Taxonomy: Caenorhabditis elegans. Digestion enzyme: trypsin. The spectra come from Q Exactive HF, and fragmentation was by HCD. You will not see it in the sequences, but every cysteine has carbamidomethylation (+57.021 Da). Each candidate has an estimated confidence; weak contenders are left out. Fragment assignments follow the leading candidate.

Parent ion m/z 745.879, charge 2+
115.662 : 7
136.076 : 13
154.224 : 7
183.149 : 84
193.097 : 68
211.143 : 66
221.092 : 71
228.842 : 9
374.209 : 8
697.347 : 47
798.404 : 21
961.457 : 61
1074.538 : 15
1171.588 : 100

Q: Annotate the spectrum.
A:
mz,ion
136.08,Imm-Y
183.15,internal PL-CO
193.10,a2
211.14,internal PL
221.09,b2
374.21,internal PLY
697.35,y5
798.40,y6
961.46,y7
1074.54,y8
1171.59,y9

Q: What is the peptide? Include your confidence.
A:
- GYVPLYTPFFMR [almost certain, 99%]